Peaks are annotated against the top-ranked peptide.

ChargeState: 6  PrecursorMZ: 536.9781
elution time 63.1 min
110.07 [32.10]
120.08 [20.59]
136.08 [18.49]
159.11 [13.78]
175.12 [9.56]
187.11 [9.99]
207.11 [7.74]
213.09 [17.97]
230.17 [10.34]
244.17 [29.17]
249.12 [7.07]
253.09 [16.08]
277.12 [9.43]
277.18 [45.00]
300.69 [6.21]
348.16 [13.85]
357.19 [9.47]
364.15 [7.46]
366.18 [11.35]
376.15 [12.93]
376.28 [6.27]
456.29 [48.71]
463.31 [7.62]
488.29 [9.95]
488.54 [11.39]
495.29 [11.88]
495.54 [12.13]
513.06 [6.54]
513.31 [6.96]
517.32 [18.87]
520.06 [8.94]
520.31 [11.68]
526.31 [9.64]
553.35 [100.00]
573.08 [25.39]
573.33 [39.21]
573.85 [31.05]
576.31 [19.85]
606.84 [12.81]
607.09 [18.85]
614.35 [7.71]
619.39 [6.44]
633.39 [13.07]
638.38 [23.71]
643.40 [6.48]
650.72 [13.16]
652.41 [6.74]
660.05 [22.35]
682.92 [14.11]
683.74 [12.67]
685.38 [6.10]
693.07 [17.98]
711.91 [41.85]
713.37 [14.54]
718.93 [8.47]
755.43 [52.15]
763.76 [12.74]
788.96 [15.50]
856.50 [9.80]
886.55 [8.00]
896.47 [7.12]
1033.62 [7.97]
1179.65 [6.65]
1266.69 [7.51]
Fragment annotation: 110.07 [immonium H]; 136.08 [immonium Y]; 175.12 [y1]; 230.17 [intact tag]; 253.09 [b2]; 277.18 [y5++]; 357.19 [b6++]; 366.18 [b3]; 376.15 [int. PDY]; 456.29 [y4]; 553.35 [y5]; 576.31 [b5]; 652.41 [y6]; 660.05 [b16+++]; 685.38 [a6]; 693.07 [b17+++]; 713.37 [b6]; 718.93 [b11++]; 763.76 [b19+++]
Peptide: HDLPLHPAVVK[TMT6plex]PHLGHVPDYLVPPALR
Estimated confidence: near certain, 98%
Modifications: a TMT 6/10/11-plex tag on K11
Chemical formula: C149[13C]4H239N40[15N]O35
Matched intensity: 40%
Bonds covered: 12 of 26
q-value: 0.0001
Protein match: Probable ATP-dependent RNA helicase DDX56 (DDX56, Q9NY93)
Position in protein: 476-502
Organism: Homo sapiens
Neutral mass: 3215.825 Da

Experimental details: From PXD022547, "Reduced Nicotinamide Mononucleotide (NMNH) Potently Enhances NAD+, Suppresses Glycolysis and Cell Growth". Species: Homo sapiens. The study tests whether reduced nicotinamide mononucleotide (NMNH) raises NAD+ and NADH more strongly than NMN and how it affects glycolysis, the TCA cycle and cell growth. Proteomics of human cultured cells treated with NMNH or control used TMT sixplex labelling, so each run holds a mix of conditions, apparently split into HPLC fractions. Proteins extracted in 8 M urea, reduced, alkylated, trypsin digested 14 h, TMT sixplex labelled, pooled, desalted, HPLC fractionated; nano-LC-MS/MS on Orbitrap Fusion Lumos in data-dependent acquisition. Sample details: material: cultured cells. The digesting enzyme was trypsin. Recorded with HCD fragmentation (instrument: Orbitrap Fusion Lumos).